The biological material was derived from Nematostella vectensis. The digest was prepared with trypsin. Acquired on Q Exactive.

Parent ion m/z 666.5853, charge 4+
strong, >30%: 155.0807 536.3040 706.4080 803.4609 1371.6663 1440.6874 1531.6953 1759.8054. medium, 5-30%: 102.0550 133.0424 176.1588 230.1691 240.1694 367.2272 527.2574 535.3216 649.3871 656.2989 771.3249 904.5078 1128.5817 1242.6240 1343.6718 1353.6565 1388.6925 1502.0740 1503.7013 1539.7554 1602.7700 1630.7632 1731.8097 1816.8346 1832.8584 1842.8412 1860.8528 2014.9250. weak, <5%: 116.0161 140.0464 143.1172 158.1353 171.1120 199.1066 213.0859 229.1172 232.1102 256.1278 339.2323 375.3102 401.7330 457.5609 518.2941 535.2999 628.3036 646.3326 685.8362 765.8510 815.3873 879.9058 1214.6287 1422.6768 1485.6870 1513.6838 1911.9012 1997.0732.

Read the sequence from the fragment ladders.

Precursor m/z = 666.5853, charge = 4+, neutral mass = 2662.312 Da.

y series, read from the C-terminus, beginning at water plus a proton (19.018):
y2 536.3040: +517.2862 = a gap that could be C(+57.02) + K(+229.16)
y3 649.3871: +113.0831 = L/I
y4 706.4080: +57.0209 = G
y5 803.4609: +97.0529 = P
y6 904.5078: +101.0469 = T
Last y -> MH+ (whole peptide): 1758.81 = unidentified residues

b-ion ladder, read starting at the N-terminus, from a single proton (1.007):
b1 367.2272: +366.2199 = H with the terminal +229.16
b2 527.2574: +160.0302 = C(+57.02)
b3 656.2989: +129.0415 = E
b4 771.3249: +115.0260 = D
b5 1128.5817: +357.2568 = K(+229.16)
b6 1242.6240: +114.0423 = N
b7 1371.6663: +129.0423 = E
b8 1531.6953: +160.0290 = C(+57.02)
b9 1630.7632: +99.0679 = V
b10 1759.8054: +129.0422 = E
b11 1860.8528: +101.0474 = T
b13 2014.9250: +154.0722 = a gap that could be G + P
End of the b ladder to MH+ - H2O: 630.38 = unidentified residues

So far the sequence reads (+229.16)-HC(+57.02)EDK(+229.16)NEC(+57.02)VETPGL[517.2862], with masses in place of the unread parts. Mass does not tell L from I, so L stands for either.

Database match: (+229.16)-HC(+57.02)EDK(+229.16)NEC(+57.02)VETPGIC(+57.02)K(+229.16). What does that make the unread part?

517.2862: C(+57.02)K(+229.16), 517.289 by calculation
The peptide's calculated mass is 2662.312 Da.

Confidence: confident, 99%
Annotated peaks:
m/z 102.0550: imm. E
m/z 133.0424: imm. C(cam)
m/z 143.1172: internal-GI-CO
m/z 155.0807: internal-PG
m/z 171.1120: internal-GI
m/z 199.1066: internal-TP
m/z 229.1172: internal-VE
m/z 230.1691: cleaved tag
m/z 256.1278: internal-TPG
m/z 339.2323: a1
m/z 367.2272: b1
m/z 518.2941: y2-H2O
m/z 527.2574: b2
m/z 536.3040: y2
m/z 628.3036: a3
m/z 649.3871: y3
m/z 656.2989: b3
m/z 706.4080: y4
m/z 771.3249: b4
m/z 803.4609: y5
m/z 904.5078: y6
m/z 1128.5817: b5
m/z 1214.6287: a6
m/z 1242.6240: b6
m/z 1343.6718: a7
m/z 1353.6565: b7-H2O
m/z 1371.6663: b7
m/z 1503.7013: a8
m/z 1513.6838: b8-H2O
m/z 1531.6953: b8
m/z 1602.7700: a9
m/z 1630.7632: b9
m/z 1731.8097: a10
m/z 1759.8054: b10
m/z 1832.8584: a11
m/z 1842.8412: b11-H2O
m/z 1860.8528: b11
m/z 2014.9250: b13